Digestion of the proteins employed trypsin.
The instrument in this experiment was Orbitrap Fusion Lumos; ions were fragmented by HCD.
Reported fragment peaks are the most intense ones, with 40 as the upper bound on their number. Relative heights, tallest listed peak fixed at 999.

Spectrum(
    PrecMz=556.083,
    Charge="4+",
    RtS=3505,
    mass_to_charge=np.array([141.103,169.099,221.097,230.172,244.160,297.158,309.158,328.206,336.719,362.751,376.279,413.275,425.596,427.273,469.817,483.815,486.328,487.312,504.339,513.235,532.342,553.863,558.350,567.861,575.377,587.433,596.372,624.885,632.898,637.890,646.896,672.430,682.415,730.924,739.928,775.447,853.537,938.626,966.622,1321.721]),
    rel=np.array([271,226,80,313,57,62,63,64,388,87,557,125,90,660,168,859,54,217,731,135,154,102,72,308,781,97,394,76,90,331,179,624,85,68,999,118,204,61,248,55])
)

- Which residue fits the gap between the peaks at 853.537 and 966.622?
  Subtraction gives 113.085, which matches the residue mass of leucine or isoleucine (L/I) (113.084).

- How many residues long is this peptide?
  A total of 15 residues.

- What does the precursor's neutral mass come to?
  Subtract 1.00728 from the m/z and multiply the result by 4: 2220.303 Da.

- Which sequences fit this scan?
  1) [+229.1629]-K[+229.1629]HELPAGTADAPAQK[+229.1629]	very high

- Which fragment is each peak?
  [(141.103, "PA-CO internal"), (169.099, "PA internal"), (230.172, "intact tag"), (244.160, "y2-NH3^2"), (297.158, "PAQ internal"), (328.206, "y4-NH3^2"), (336.719, "y4^2"), (362.751, "b2^2"), (376.279, "y1"), (427.273, "b3^2"), (483.815, "b4^2"), (486.328, "y2-H2O"), (487.312, "y2-NH3"), (504.339, "y2"), (513.235, "PAGTAD internal"), (532.342, "b5^2"), (558.350, "y3-NH3"), (567.861, "b6^2"), (575.377, "y3"), (587.433, "b1"), (596.372, "b7^2"), (637.890, "b8-H2O^2"), (646.896, "b8^2"), (672.430, "y4"), (682.415, "b9^2"), (730.924, "b10-H2O^2"), (739.928, "b10^2"), (775.447, "b11^2"), (853.537, "b3"), (938.626, "a4"), (966.622, "b4")]

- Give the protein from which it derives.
  Major facilitator superfamily MFS_1 (Dhaf_2685, B8FW99), residues 187 to 201.

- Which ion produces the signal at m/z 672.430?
  m/z: 672.430 | Ion: y4 | Description: the last 4 residues (PAQK), charge 1+